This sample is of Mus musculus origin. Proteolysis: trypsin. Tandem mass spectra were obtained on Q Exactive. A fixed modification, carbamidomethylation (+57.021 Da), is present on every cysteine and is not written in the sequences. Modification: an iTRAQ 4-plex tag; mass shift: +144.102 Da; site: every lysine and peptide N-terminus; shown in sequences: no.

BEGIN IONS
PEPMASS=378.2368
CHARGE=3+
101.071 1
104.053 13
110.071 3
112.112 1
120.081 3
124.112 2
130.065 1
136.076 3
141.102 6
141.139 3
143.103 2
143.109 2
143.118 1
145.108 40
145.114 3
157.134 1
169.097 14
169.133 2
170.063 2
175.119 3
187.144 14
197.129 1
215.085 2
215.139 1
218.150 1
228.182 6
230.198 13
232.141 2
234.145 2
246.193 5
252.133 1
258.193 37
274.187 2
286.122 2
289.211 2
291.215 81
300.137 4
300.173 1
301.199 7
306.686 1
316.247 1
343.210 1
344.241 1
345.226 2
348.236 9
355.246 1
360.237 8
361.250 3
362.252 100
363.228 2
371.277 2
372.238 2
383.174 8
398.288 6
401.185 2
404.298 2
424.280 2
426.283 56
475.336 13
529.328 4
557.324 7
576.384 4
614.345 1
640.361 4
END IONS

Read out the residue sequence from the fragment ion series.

The precursor at m/z 378.2368, charge 3+, has a neutral mass of 1131.689 Da.

Here is the y series, read from the C-terminus and starting from water plus a proton (19.018):
y1 291.215: +272.197 = K(+144.10)
y2 362.252: +71.037 = A
y3 475.336: +113.084 = L/I
y4 576.384: +101.048 = T
Mass difference, last y ion to MH+: 556.31 = a gap (residues unknown)

b ions: N-terminus first, starting mass one proton (1.007):
b1 258.193: +257.186 = L/I with the terminal +144.10
b2 355.246: +97.053 = P
b3 426.283: +71.037 = A
b4 557.324: +131.041 = M

The match is IPAMTIAK (calculated mass 1131.693 Da). The steps do not tell L from I, so the letters chosen there are not shown by the ladders.

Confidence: very high, 99%
Marked peaks: 104.053 Imm-M, 141.102 internal-PA-CO, 145.108 whole tag, 169.097 internal-PA, 187.144 internal-TI-CO, 197.129 internal-TI-H2O, 215.139 internal-TI, 230.198 a1, 258.193 b1, 274.187 y1-NH3, 291.215 y1, 300.137 internal-PAM, 344.241 y2-H2O, 345.226 y2-NH3, 355.246 b2, 362.252 y2, 372.238 precursor-H2O+++, 398.288 a3, 401.185 internal-PAMT, 426.283 b3, 475.336 y3, 529.328 a4, 557.324 b4, 576.384 y4, 640.361 b5-H2O